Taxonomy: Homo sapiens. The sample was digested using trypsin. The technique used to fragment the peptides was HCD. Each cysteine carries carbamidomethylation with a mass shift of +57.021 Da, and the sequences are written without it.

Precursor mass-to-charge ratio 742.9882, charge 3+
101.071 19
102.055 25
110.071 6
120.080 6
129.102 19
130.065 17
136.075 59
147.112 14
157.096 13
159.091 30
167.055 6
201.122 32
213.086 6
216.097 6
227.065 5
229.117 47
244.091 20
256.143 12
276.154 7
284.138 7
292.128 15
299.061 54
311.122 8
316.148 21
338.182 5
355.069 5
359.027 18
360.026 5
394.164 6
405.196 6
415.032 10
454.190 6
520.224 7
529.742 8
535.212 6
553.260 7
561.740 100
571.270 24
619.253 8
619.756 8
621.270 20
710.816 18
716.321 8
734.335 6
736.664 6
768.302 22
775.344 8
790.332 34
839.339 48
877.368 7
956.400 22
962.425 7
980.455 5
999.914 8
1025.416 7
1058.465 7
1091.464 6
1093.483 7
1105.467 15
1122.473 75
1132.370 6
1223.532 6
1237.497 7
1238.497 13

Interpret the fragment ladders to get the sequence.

Given a precursor m/z of 742.9882 and a charge of 3+, the neutral mass equals 2225.943 Da.

We read the y series from the C-terminus, starting from water plus a proton (19.018):
y1 147.112: +128.094 = K
y2 276.154: +129.042 = E
y3 405.196: +129.042 = E
y4 520.224: +115.028 = D
y5 621.270: +101.046 = T
y6 768.302: +147.032 = M(+15.99)
y7 839.339: +71.037 = A
y8 1025.416: +186.077 = W
y9 1122.473: +97.057 = P
y10 1237.497: +115.024 = D
What remains between the final y ion and the whole peptide (MH+)? 989.45 = a gap (residues unknown)

b series read N-terminus first; origin at a proton (1.007):
b2 229.117: +228.110 = a gap consistent with D + L/I, or E + V, or M + P
b3 316.148: +87.031 = S
b ion 571.270: +255.122 = a gap (residues unknown)
b ion 734.335: +163.065 = Y
b ion 1105.467: +371.132 = a gap (residues unknown)

From b 734.335, y 1237.497 and the neutral mass: 256.13 = possibly Q + Q

Partial sequence: [228.110]S[255.122]Y[256.13]DPWAM[Oxidation]TDEEK.

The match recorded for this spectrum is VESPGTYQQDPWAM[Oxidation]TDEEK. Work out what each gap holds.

228.110 = VE (calculated 228.111)
255.122 = PGT (calculated 255.122)
256.13 = QQ (calculated 256.117)
Peptide mass: 2225.942 Da (calculated).

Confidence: confident
Assigned peaks:
m/z 101.071: imm. Q
m/z 102.055: imm. E
m/z 129.102: y1-H2O
m/z 136.075: imm. Y
m/z 147.112: y1
m/z 159.091: imm. W
m/z 201.122: a2
m/z 213.086: DP internal
m/z 216.097: QD-CO internal
m/z 229.117: b2
m/z 244.091: QD internal
m/z 256.143: PW-CO internal
m/z 276.154: y2
m/z 284.138: PW internal
m/z 292.128: YQ internal
m/z 316.148: b3
m/z 405.196: y3
m/z 520.224: y4
m/z 529.742: y9-CH4SO^2
m/z 535.212: YQQD internal
m/z 553.260: b6-H2O
m/z 561.740: y9^2
m/z 571.270: b6
m/z 619.253: y10^2
m/z 619.756: y10^2+i
m/z 621.270: y5
m/z 716.321: b7-H2O
m/z 734.335: b7
m/z 768.302: y6
m/z 775.344: y7-CH4SO
m/z 839.339: y7
m/z 956.400: y16^2
m/z 999.914: y17^2
m/z 1025.416: y8
m/z 1105.467: b10
m/z 1122.473: y9
m/z 1237.497: y10